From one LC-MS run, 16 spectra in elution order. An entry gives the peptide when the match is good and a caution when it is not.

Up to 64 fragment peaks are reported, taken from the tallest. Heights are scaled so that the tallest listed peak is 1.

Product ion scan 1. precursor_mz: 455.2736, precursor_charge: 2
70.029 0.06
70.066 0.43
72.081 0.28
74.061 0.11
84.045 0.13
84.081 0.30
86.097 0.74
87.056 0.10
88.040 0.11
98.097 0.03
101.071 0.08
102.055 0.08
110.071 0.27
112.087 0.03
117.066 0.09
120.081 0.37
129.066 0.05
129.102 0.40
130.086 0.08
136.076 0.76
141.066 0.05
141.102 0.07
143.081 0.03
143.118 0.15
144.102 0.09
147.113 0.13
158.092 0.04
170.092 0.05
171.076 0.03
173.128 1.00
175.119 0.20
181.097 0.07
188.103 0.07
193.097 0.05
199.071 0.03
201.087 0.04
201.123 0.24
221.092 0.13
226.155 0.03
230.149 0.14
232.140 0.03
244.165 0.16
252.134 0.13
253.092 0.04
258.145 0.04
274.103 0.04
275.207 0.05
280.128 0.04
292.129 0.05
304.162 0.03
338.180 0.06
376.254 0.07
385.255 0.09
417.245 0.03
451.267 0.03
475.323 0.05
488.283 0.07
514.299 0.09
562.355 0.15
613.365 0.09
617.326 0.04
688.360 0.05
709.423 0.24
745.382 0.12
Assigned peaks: 147.11: y1 +K, 275.21: y2 +K, 376.25: y3 +T, 475.32: y4 +V, 562.36: y5 +S, 709.42: y6 +F, 201.12: b2 +SL, 129.10: y1-18, 130.09: y1-17, 617.33: b6-18, 173.13: a2, 72.08: imm(V), 74.06: imm(T), 84.08: imm(K-17), 86.10: imm(L/I), 120.08: imm(F)
Peptide matches:
  SLFSVTKK | 95%
Matched intensity: 48%; Neutral mass: 908.533 Da

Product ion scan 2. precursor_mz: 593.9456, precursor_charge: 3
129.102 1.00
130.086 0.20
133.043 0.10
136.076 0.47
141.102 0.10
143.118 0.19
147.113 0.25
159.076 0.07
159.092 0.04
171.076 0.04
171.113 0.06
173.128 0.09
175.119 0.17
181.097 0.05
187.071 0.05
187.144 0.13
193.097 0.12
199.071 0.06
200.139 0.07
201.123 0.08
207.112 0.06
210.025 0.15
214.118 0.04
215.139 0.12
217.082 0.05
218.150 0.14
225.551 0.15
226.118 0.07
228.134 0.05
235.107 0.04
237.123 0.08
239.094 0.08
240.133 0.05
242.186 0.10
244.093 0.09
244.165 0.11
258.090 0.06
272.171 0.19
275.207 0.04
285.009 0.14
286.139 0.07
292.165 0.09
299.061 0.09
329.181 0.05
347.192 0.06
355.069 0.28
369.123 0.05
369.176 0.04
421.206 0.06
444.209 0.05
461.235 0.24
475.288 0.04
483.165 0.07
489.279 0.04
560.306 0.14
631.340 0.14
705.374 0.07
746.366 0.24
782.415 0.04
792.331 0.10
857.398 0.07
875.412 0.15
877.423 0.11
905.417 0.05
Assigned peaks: 147.11: y1 +K, 218.15: y2 +A, 347.19: y3 +E, 461.24: y4 +N, 560.31: y5 +V, 631.34: y6 +A, 746.37: y7 +D, 875.41: y8 +E, 292.17: b2 +YK, 421.21: b3 +E, 792.33: b7, 905.42: b8 +L, 129.10: y1-18, 130.09: y1-17, 200.14: y2-18, 201.12: y2-17, 329.18: y3-18, 444.21: y4-17, 857.40: y8-18, 877.42: a8, 228.13: internal GGL, 286.14: internal DAV, 133.04: imm(C(cam)), 136.08: imm(Y)
Peptide matches:
  YKEPC(+57.02)GGLEDAVNEAK | 99%
Matched intensity: 53%; Source protein: Collagen alpha-1(VI) chain (COL6A1, P12109); Residues: 165-180; Organism: Homo sapiens; Neutral mass: 1778.815 Da

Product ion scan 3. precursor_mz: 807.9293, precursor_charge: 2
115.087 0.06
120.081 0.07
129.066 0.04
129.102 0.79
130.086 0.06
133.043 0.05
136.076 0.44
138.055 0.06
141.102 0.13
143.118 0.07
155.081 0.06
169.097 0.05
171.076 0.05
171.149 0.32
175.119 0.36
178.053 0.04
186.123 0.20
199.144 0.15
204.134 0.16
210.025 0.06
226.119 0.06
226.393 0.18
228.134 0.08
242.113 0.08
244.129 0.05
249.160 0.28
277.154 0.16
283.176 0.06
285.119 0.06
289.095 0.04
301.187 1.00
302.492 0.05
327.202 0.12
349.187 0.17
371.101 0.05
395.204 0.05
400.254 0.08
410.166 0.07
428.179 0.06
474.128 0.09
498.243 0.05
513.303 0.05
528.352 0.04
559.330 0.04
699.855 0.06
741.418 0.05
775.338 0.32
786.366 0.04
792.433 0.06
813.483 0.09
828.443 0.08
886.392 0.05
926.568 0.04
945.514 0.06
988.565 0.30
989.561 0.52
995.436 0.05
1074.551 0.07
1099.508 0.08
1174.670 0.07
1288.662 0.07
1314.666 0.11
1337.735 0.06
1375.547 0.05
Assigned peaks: no assignments
Peptide matches: none found
Neutral mass: 1613.844 Da

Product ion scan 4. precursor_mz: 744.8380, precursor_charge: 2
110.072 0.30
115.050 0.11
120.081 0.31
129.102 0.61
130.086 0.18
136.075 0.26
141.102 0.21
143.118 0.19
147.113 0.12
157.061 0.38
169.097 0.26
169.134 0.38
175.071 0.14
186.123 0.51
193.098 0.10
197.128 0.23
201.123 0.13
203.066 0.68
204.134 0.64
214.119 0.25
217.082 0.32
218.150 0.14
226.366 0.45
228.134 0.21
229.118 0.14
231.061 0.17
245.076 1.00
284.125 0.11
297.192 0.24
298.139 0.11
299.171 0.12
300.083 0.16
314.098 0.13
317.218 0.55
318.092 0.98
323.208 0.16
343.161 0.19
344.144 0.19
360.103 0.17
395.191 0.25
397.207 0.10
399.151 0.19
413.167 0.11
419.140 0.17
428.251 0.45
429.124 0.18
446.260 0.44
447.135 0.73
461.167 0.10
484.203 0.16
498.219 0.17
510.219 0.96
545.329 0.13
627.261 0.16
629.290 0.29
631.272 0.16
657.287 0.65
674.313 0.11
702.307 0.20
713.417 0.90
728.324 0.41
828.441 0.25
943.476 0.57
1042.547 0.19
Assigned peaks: 204.13: y1 +K(+57.02), 317.22: y2 +L, 446.26: y3 +E, 545.33: y4 +V, 713.42: y6 +PA, 828.44: y7 +D, 943.48: y8 +D, 1042.55: y9 +V, 203.07: b2 +SD, 318.09: b3 +D, 447.14: b4 +E, 186.12: y1-18, 428.25: y3-18, 300.08: b3-18, 429.12: b4-18, 175.07: a2, 419.14: a4, 284.13: internal DPA, 344.14: internal DEV, 360.10: internal DDE, 397.21: internal PAVE, 399.15: internal DDPA
Peptide matches:
  SDDEVDDPAVELK(+57.02) | 40%
  SDDEVDDPAVE(+57.02)LK | 15%
Too few site-determining ions to place the modification firmly.
Neutral mass: 1487.661 Da

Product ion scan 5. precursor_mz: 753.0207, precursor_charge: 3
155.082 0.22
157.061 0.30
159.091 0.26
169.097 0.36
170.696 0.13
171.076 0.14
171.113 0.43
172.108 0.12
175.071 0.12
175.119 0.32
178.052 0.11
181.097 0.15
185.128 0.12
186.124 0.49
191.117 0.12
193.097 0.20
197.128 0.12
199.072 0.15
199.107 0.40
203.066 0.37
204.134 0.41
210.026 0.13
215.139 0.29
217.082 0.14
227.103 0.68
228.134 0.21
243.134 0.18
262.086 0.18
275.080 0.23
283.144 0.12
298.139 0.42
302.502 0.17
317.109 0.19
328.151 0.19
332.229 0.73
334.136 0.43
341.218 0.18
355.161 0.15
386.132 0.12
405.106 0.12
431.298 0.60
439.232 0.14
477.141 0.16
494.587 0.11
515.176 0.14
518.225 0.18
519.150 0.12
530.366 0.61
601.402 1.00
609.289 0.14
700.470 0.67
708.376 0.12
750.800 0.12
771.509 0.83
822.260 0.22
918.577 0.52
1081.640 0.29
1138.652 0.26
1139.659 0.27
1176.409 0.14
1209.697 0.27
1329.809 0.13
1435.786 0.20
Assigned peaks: 700.47: y6, 771.51: y7 +A, 918.58: y8 +F, 1081.64: y9 +Y, 1138.65: y10 +G, 1209.70: y11 +A, 1435.79: y13 +PE, 203.07: b2 +SD, 317.11: b3 +N, 477.14: b4 +C(+57.02), 822.26: b7 +EDT, 1176.41: b11, 175.07: a2, 298.14: internal PEA, 328.15: internal TPE, 355.16: internal PEAG, 405.11: internal C(+57.02)ED, 518.23: internal PEAGY, 519.15: internal DNC(+57.02)E, 1139.66: y10 isotope
Peptide matches:
  SDNC(+57.02)EDTPEAGYFAIAVVK(+43.01)K | 85%
Matched intensity: 33%; Source protein: Serotransferrin (TF, P02787); Residues: 434-453; Organism: Homo sapiens; Neutral mass: 2256.040 Da

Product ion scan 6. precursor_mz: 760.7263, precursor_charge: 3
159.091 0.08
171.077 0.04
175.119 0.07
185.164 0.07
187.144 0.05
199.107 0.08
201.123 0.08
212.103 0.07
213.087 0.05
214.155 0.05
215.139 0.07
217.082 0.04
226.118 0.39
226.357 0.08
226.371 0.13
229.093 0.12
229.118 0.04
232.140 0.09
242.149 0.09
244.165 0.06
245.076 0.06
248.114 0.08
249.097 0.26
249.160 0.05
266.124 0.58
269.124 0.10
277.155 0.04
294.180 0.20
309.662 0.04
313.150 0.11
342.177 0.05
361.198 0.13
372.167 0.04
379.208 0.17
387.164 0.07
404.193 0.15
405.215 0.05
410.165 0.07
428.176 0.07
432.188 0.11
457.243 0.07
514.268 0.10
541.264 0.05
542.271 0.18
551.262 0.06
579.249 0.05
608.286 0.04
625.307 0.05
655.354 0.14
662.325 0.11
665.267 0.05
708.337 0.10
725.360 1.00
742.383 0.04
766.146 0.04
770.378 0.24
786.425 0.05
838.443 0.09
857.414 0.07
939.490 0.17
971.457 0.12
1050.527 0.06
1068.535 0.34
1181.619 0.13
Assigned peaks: 294.18: y2 +FK, 457.24: y3 +Y, 514.27: y4 +G, 725.36: y6 +PN, 838.44: y7 +I, 939.49: y8 +T, 1068.54: y9 +E, 1181.62: y10 +I, 266.12: b2 +HQ, 379.21: b3 +L, 542.27: b4 +Y, 655.35: b5 +L, 770.38: b6 +D, 857.41: b7 +S, 971.46: b8 +N, 277.16: y2-17, 708.34: y6-17, 1050.53: y9-18, 248.11: b2-18, 249.10: b2-17, 361.20: b3-18, 742.38: a6, 187.14: internal TI-28, 201.12: internal LD-28, 212.10: internal PN, 214.16: internal QL-28, 215.14: internal TI, 229.12: internal LD, 242.15: internal QL, 269.12: internal PNG, 405.22: internal QLY, 432.19: internal PNGY
Peptide matches:
  HQLYLDSNKIETIPNGYFK | 99%
Matched intensity: 67%; Source protein: Prolargin (PRELP, P51888); Residues: 245-263; Organism: Homo sapiens; Neutral mass: 2279.157 Da

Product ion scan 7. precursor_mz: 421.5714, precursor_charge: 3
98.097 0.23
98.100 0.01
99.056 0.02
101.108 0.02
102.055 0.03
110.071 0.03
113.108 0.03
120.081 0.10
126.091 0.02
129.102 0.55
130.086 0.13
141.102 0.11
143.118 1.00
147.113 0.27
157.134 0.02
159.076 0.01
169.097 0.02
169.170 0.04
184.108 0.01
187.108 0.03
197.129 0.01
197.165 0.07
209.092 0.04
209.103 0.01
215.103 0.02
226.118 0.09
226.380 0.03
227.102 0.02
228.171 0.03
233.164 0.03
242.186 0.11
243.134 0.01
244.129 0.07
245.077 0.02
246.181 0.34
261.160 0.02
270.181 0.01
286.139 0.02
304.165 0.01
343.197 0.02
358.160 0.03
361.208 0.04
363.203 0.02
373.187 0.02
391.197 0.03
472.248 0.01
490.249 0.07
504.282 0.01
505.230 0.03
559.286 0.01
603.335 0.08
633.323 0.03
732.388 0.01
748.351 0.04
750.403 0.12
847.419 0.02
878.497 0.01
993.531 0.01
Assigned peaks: 147.11: y1 +K, 246.18: y2 +V, 361.21: y3 +D, 490.25: y4 +E, 603.34: y5 +L, 750.40: y6 +F, 878.50: y7 +K, 993.53: y8 +D, 270.18: b2 +(+57.02)-LV, 129.10: y1-18, 130.09: y1-17, 228.17: y2-18, 343.20: y3-18, 732.39: y6-18, 143.12: a1, 242.19: a2, 187.11: internal VD-28, 215.10: internal VD, 233.16: internal FL-28, 243.13: internal LE, 244.13: internal DK, 245.08: internal ED, 261.16: internal FL, 358.16: internal LED, 391.20: internal DKF, 504.28: internal DKFL, 505.23: internal FLED, 101.11: imm(K), 102.06: imm(E), 120.08: imm(F)
Peptide matches:
  (+57.02)-LVDKFLEDVK | 75%
Neutral mass: 1261.692 Da

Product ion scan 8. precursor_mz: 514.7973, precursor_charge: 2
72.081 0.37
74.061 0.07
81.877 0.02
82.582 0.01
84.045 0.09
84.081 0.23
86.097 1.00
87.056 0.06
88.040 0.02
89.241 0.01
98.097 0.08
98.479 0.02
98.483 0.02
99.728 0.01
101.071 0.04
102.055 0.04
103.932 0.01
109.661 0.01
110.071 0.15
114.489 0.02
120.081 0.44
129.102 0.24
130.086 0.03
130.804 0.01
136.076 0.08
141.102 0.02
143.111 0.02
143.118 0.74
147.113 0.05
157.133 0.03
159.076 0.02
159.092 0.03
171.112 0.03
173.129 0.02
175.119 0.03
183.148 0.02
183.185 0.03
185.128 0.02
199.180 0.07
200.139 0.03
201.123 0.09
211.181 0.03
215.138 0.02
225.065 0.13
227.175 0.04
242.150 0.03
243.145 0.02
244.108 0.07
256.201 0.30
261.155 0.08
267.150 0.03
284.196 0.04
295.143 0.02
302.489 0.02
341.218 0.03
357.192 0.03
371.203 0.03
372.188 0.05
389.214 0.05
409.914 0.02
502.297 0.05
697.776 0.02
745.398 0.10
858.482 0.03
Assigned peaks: 147.11: y1 +K, 261.16: y2 +N, 389.21: y3 +Q, 502.30: y4 +I, 745.40: y6 +GW, 858.48: y7 +L, 171.11: b1 +(+57.02)-L, 284.20: b2 +L, 341.22: b3 +G, 129.10: y1-18, 130.09: y1-17, 243.15: y2-18, 371.20: y3-18, 372.19: y3-17, 143.12: a1, 256.20: a2, 242.15: internal IQ, 244.11: internal GW, 357.19: internal LGW, 84.05: imm(Q-17), 84.08: imm(K-17), 86.10: imm(L/I), 87.06: imm(N), 101.07: imm(Q), 159.09: imm(W)
Peptide matches:
  (+57.02)-LLGWIQNK | 75%
Neutral mass: 1027.580 Da

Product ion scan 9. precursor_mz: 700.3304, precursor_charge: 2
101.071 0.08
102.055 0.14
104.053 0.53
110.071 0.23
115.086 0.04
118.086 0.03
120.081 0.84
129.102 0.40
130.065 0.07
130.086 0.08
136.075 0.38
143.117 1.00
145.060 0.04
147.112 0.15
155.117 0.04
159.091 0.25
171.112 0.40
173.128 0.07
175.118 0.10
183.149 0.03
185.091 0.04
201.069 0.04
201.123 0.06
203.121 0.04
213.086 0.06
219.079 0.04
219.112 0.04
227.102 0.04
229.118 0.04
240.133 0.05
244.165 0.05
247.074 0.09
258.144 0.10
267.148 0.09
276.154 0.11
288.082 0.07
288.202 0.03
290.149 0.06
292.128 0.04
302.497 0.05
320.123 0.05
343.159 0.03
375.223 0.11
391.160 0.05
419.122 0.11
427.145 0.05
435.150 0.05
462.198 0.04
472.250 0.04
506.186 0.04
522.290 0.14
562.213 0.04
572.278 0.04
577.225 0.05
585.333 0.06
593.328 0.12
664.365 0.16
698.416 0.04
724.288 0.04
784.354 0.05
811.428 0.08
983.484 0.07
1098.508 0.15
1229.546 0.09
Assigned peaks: 147.11: y1 +K, 276.15: y2 +E, 375.22: y3 +V, 522.29: y4 +F, 593.33: y5 +A, 664.37: y6 +A, 811.43: y7 +F, 983.48: y8 +D(+57.02), 1098.51: y9 +D, 1229.55: y10 +M, 171.11: b2 +AV, 129.10: y1-18, 130.09: y1-17, 258.14: y2-18, 143.12: a2, 201.12: internal VE-28, 219.08: internal MD-28, 219.11: internal FA, 229.12: internal VE, 247.07: internal MD, 288.08: internal DD(+57.02), 290.15: internal FAA, 292.13: internal D(+57.02)F-28, 320.12: internal D(+57.02)F, 391.16: internal D(+57.02)FA, 419.12: internal MDD(+57.02), 435.15: internal DD(+57.02)F, 462.20: internal D(+57.02)FAA, 506.19: internal DD(+57.02)FA, 102.06: imm(E), 104.05: imm(M), 120.08: imm(F)
Peptide matches:
  AVMDD(+57.02)FAAFVEK | 70%
Neutral mass: 1398.646 Da

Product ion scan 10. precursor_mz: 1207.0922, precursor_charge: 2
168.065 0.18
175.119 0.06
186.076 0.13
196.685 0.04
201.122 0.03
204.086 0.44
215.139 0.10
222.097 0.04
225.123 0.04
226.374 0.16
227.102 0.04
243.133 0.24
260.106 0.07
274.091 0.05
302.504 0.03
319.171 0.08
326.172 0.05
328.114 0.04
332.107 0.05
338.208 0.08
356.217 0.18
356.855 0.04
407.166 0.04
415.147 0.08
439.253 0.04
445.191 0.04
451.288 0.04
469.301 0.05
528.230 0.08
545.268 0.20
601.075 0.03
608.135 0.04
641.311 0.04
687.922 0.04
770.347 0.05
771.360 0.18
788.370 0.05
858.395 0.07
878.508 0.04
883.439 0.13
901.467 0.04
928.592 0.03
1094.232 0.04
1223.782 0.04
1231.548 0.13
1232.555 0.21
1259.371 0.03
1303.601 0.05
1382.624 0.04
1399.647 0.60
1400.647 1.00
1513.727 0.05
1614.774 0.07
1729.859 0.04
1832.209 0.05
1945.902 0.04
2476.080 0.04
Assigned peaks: 175.12: y1 +R, 319.17: y3 +SG, 545.27: y5 +PE, 771.36: y7 +PE, 858.40: y8 +S, 1231.55: y11 +PEF, 1399.65: y13 +PA, 243.13: b2 +EL, 356.22: b3 +I, 469.30: b4 +L, 1382.62: y13-17, 225.12: b2-18, 338.21: b3-18, 451.29: b4-18, 883.44: b8-18, 215.14: a2, 332.11: internal SDE, 445.19: internal LSDE, 1400.65: y13 isotope
Peptide matches:
  ELILSDETLPAPEFSPEPESGR | 99%
Matched intensity: 56%; Source protein: Alpha-1B-glycoprotein (A1BG, P04217); Residues: 298-319; Organism: Homo sapiens; Neutral mass: 2412.170 Da

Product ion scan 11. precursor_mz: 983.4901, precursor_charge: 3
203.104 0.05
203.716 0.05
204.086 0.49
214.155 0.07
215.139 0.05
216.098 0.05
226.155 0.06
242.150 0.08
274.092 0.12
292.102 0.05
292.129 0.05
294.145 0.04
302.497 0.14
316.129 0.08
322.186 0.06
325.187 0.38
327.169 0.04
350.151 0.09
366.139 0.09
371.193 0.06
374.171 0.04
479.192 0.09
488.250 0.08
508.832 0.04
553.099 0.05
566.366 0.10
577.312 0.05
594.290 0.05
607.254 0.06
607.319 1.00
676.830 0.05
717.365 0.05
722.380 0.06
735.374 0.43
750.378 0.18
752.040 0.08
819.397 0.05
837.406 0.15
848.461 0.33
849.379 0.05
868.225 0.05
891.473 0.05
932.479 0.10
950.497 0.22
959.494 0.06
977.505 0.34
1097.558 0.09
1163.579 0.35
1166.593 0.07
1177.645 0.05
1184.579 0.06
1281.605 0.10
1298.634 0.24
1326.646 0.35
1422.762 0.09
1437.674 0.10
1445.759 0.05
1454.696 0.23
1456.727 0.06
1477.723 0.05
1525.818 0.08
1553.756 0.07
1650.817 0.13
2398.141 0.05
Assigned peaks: 322.19: y2 +FR, 607.32: y5 +PST, 735.37: y6 +Q, 848.46: y7 +I, 977.51: y8 +E, 1163.58: y9 +W, 1326.65: y10 +Y, 1454.70: y11 +Q, 1553.76: y12 +V, 1650.82: y13 +P, 594.29: b5, 750.38: b7 +GV, 837.41: b8 +S, 950.50: b9 +L, 1097.56: b10 +F, 1184.58: b11 +S, 1298.63: b12 +N, 717.37: y6-18, 959.49: y8-18, 1437.67: y11-17, 327.17: b3-17, 819.40: b8-18, 932.48: b9-18, 1166.59: b11-18, 1281.61: b12-17, 1477.72: b14-17, 722.38: a7, 214.16: internal IQ-28, 242.15: internal IQ, 292.13: internal QY, 316.13: internal WE, 325.19: internal PVQ, 350.15: internal YW, 371.19: internal EIQ, 479.19: internal YWE, 488.25: internal PVQY
Peptide matches:
  (+57.02)-KASYSGVSLFSNPVQYWEIQPSTFR | 55%
  K(+57.02)ASYSGVSLFSNPVQYWEIQPSTFR | 15%
Too few site-determining ions to place the modification firmly.
Neutral mass: 2947.448 Da

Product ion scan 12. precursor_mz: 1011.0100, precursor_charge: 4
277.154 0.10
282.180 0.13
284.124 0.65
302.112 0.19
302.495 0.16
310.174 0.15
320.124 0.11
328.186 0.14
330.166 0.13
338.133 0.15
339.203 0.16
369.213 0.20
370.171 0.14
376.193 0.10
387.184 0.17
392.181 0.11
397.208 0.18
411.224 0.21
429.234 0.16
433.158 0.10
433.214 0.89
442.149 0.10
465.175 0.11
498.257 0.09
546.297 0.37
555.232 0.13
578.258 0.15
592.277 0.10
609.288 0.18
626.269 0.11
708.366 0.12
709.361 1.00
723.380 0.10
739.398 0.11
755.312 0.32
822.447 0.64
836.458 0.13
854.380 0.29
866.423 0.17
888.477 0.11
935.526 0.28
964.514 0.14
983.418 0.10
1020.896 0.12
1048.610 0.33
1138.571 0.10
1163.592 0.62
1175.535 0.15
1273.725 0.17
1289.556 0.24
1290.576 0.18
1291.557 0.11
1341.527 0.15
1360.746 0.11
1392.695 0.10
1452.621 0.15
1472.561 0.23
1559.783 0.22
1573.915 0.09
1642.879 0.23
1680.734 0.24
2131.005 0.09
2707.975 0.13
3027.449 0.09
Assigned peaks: 376.19: y3 +SNR, 433.21: y4 +G, 546.30: y5 +L, 709.36: y6 +Y, 822.45: y7 +I, 935.53: y8 +L, 1048.61: y9 +L, 1273.73: y11 +PQ, 1360.75: y12 +S, 1642.88: y15 +PGQ, 1175.54: b11, 1289.56: b12 +N, 1452.62: b13 +Y, 1680.73: b15 +LD, 339.20: internal PQL, 370.17: internal PGQS, 392.18: internal YLD, 465.18: internal DWY, 578.26: internal YLDW
Peptide matches:
  SSQSLLHSN(+0.98)GYNYLDWYLQKPGQSPQLLIYLGSNR | 80%
Neutral mass: 4040.011 Da

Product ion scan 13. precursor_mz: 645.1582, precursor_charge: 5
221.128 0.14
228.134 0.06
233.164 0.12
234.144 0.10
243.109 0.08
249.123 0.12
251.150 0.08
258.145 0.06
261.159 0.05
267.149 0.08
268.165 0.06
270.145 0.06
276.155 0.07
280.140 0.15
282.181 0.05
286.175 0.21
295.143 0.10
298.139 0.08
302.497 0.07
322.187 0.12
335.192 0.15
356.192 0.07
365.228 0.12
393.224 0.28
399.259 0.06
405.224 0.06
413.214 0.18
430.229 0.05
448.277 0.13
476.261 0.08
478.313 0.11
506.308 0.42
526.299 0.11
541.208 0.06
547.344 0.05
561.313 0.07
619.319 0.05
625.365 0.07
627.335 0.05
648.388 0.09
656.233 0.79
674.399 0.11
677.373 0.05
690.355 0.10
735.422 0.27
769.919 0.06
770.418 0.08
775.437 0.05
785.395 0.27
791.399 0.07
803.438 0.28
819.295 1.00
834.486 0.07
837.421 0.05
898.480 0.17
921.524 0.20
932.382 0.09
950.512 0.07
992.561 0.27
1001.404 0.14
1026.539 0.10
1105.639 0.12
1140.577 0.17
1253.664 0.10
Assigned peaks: 234.14: y2 +SK, 335.19: y3 +T, 448.28: y4 +L, 547.34: y5 +V, 648.39: y6 +T, 735.42: y7 +S, 834.49: y8 +V, 921.52: y9 +S, 992.56: y10 +A, 1105.64: y11 +L, 393.22: b4, 506.31: b5 +L, 674.40: b7 +PA, 803.44: b8 +E, 950.51: b9 +F, 365.23: a4, 478.31: a5, 258.15: internal ASV, 268.17: internal PAV, 270.15: internal TPA, 280.14: internal AAH, 282.18: internal LPA, 298.14: internal PAE, 322.19: internal AHL, 405.22: internal PAVH, 476.26: internal PAVHA
Peptide matches:
  LAAHLPAEFTPAVHASLDKFLASVSTVLTSK | 99%
Matched intensity: 41%; Source protein: Hemoglobin subunit alpha (HBA1, P69905); Residues: 110-140; Organism: Homo sapiens; Neutral mass: 3220.755 Da

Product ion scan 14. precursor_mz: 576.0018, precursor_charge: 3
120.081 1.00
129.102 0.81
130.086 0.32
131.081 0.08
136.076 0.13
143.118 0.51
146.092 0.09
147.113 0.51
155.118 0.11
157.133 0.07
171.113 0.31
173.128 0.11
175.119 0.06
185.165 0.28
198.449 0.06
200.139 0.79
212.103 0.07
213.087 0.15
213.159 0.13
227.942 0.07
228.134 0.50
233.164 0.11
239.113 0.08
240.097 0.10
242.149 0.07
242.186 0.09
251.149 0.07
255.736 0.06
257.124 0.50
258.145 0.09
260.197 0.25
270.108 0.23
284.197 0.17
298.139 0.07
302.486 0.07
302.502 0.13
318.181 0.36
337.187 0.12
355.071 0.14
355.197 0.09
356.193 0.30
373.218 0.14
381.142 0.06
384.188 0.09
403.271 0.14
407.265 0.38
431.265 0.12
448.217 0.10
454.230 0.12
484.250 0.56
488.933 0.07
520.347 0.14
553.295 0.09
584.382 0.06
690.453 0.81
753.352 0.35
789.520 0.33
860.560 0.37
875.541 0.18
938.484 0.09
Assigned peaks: 147.11: y1 +K, 260.20: y2 +L, 407.27: y3 +F, 520.35: y4 +I, 690.45: y6 +LG, 789.52: y7 +V, 860.56: y8 +A, 228.13: b2 +(+57.02)-AV, 356.19: b3 +Q, 484.25: b4 +Q, 753.35: b7 +PDG, 129.10: y1-18, 130.09: y1-17, 242.19: y2-18, 200.14: a2, 143.12: internal GL-28, 171.11: internal GL, 185.17: internal VL-28, 213.09: internal PD, 213.16: internal VL, 242.15: internal GLA, 257.12: internal QQ, 270.11: internal PDG, 284.20: internal LAV, 318.18: internal GIF, 431.27: internal LGIF, 454.23: internal PDGLA, 553.30: internal PDGLAV, 120.08: imm(F)
Peptide matches:
  (+57.02)-AVQQPDGLAVLGIFLK | 75%
Neutral mass: 1724.984 Da

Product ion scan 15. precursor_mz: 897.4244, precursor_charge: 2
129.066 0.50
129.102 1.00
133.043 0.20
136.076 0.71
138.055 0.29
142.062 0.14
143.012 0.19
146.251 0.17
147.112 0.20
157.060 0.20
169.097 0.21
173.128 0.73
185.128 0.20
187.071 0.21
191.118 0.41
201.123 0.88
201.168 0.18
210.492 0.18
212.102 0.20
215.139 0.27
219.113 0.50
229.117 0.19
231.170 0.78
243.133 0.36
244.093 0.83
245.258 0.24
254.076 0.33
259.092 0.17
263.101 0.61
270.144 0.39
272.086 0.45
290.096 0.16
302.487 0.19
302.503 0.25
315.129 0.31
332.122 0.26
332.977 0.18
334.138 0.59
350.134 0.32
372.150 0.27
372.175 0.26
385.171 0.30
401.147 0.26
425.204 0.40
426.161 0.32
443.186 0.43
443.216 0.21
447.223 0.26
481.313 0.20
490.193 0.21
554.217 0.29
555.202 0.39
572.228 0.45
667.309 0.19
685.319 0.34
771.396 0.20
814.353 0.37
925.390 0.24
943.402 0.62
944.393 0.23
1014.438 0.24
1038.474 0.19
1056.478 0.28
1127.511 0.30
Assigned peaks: 231.17: y2 +LV, 129.07: b2 +GA, 244.09: b3 +D, 372.15: b4 +Q, 443.19: b5 +A, 572.23: b6 +E, 685.32: b7 +L, 814.35: b8 +E, 943.40: b9 +E, 1056.48: b10 +I, 1127.51: b11 +A, 426.16: b5-17, 554.22: b6-18, 555.20: b6-17, 667.31: b7-18, 925.39: b9-18, 1038.47: b10-18, 272.09: internal DSS-18, 290.10: internal DSS, 315.13: internal ADQ, 332.12: internal FDS-18, 334.14: internal AFD, 350.13: internal FDS, 372.18: internal ELE, 447.22: internal IAFD
Peptide matches:
  GADQAELEEIAFDSSLV | 99%
Matched intensity: 43%; Source protein: Collagen alpha-3(VI) chain (COL6A3, P12111); Residues: 586-602; Organism: Homo sapiens; Neutral mass: 1792.834 Da

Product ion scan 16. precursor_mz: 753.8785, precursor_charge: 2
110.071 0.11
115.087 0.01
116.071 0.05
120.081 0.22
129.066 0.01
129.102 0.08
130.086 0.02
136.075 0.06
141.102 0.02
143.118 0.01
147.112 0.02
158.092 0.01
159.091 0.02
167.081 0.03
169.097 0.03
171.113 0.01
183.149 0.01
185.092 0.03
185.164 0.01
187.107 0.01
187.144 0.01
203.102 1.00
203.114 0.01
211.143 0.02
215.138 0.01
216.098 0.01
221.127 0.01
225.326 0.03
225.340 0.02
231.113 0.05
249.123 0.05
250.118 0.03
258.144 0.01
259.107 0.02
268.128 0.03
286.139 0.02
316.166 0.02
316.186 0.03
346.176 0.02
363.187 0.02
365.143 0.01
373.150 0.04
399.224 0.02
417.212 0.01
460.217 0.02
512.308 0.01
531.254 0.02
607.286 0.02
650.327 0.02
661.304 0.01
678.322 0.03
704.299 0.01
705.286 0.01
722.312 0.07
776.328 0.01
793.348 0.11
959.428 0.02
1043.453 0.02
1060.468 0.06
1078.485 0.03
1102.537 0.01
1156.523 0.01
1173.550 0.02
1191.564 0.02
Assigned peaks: 203.10: y2 +PS, 316.19: y3 +L, 169.10: b2 +AP, 316.17: b3 +F, 417.21: b4 +T, 531.25: b5 +N, 678.32: b6 +F, 793.35: b7 +D, 1078.49: b10 +PST, 1191.56: b11 +L, 185.09: y2-18, 512.31: y5-18, 661.30: b6-17, 776.33: b7-17, 959.43: b9-18, 1060.47: b10-18, 1173.55: b11-18, 141.10: a2, 650.33: a6, 183.15: internal LP-28, 187.14: internal TL-28, 211.14: internal LP, 215.14: internal TL, 216.10: internal TN, 221.13: internal FT-28, 231.11: internal FT-18, 249.12: internal FT, 268.13: internal PST-18, 286.14: internal PST, 346.18: internal PFT, 399.22: internal PSTL, 460.22: internal PFTN, 607.29: internal PFTNF, 722.31: internal PFTNFD, 120.08: imm(F)
Peptide matches:
  APFTNFDPSTLLPS | 99%
Matched intensity: 74%; Source protein: Carbonic anhydrase 1 (CA1, P00915); Residues: 175-188; Organism: Homo sapiens; Neutral mass: 1505.742 Da

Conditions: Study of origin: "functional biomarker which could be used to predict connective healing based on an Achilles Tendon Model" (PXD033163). In terms of species, the sample is from Homo sapiens. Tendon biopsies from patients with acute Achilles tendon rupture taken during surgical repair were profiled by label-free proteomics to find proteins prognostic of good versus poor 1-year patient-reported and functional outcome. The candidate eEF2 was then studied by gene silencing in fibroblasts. The sample: material: Achilles tendon biopsy; clinical group: acute Achilles tendon rupture; method: C18 nanoLC, Q Exactive HF, data-dependent HCD. Proteins were digested with trypsin. Dissociation method: HCD.